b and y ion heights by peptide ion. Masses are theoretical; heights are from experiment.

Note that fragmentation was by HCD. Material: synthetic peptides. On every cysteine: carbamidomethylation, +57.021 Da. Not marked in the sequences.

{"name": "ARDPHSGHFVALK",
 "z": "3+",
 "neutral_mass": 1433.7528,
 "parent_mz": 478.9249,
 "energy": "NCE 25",
 "data": [[858.483, 110, "y8"], [771.451, 40, "y7"], [644.831, 70, "b12^2"], [588.289, 211, "b11^2"], [577.371, 17, "y5"], [577.284, 48, "b5"], [552.770, 82, "b10^2"], [546.801, 999, "y10^2"], [503.236, 51, "b9^2"], [498.275, 79, "y9^2"], [430.302, 12, "y4"], [429.745, 48, "y8^2"], [386.229, 16, "y7^2"], [361.172, 14, "b7^2"], [357.719, 11, "y6^2"], [343.172, 937, "b3"], [332.662, 22, "b6^2"], [331.234, 15, "y3"], [289.146, 44, "b5^2"], [260.197, 13, "y2"], [147.113, 107, "y1"]]}

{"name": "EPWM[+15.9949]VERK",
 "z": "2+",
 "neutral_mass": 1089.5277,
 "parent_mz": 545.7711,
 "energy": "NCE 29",
 "data": [[944.429, 136, "b7"], [864.440, 550, "y6"], [678.360, 618, "y5"], [531.325, 999, "y4"], [481.250, 853, "y7^2"], [472.718, 35, "b7^2"], [432.723, 771, "y6^2"], [432.257, 708, "y3"], [339.684, 88, "y5^2"], [303.214, 810, "y2"], [227.103, 37, "b2"], [147.113, 192, "y1"]]}

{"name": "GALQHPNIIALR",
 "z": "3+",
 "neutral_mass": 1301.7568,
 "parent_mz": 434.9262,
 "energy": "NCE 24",
 "data": [[831.447, 84, "b8"], [796.504, 189, "y7"], [718.363, 78, "b7"], [587.856, 999, "y10^2"], [531.314, 315, "y9^2"], [508.288, 64, "b10^2"], [507.267, 72, "b5"], [472.324, 201, "y4"], [467.285, 322, "y8^2"], [416.227, 40, "b8^2"], [398.756, 127, "y7^2"], [359.240, 325, "y3"], [288.203, 61, "y2"], [242.150, 104, "b3"], [236.666, 52, "y4^2"], [175.119, 133, "y1"], [129.066, 266, "b2"]]}

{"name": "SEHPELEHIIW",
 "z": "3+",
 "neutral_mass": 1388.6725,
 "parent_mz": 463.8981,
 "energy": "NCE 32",
 "data": [[959.422, 328, "b8"], [822.363, 849, "b7"], [693.320, 85, "b6"], [580.236, 102, "b5"], [536.757, 81, "b9^2"], [480.215, 999, "b8^2"], [354.141, 276, "b3"], [318.181, 160, "y2"], [205.097, 504, "y1"]]}

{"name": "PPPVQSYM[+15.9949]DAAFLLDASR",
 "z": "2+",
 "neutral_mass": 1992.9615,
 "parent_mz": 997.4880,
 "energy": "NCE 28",
 "data": [[1799.863, 31, "y16"], [1661.788, 25, "b15"], [1603.742, 12, "y14"], [1475.683, 50, "y13"], [1433.677, 10, "b13"], [1388.651, 30, "y12"], [1225.588, 30, "y11"], [1173.525, 8, "b11"], [1078.553, 45, "y10"], [1031.450, 84, "b9"], [963.526, 167, "y9"], [948.962, 999, "y17^2"], [916.423, 8, "b8"], [900.435, 280, "y16^2"], [892.489, 51, "y8"], [821.452, 44, "y7"], [802.375, 10, "y14^2"], [769.388, 21, "b7"], [674.383, 46, "y6"], [606.325, 9, "b6"], [561.299, 41, "y5"], [519.293, 73, "b5"], [448.215, 57, "y4"], [391.234, 70, "b4"], [333.188, 183, "y3"], [262.151, 9, "y2"], [195.113, 62, "b2"], [175.119, 38, "y1"]]}

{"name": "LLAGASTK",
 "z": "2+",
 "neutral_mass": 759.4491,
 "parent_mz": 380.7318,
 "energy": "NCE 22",
 "data": [[647.372, 199, "y7"], [534.288, 999, "y6"], [463.251, 111, "y5"], [335.193, 7, "y3"], [324.190, 32, "y7^2"], [298.213, 17, "b3"], [267.648, 4, "y6^2"], [248.160, 8, "y2"], [227.175, 311, "b2"], [147.113, 20, "y1"]]}

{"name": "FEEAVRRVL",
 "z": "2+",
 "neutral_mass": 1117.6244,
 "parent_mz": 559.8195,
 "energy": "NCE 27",
 "data": [[732.367, 56, "b6"], [494.272, 172, "b8^2"], [486.285, 47, "y8^2"], [477.198, 63, "b4"], [444.738, 248, "b7^2"], [421.764, 999, "y7^2"], [406.161, 110, "b3"], [387.271, 77, "y3"], [357.243, 415, "y6^2"], [277.118, 320, "b2"], [231.170, 22, "y2"], [132.102, 37, "y1"]]}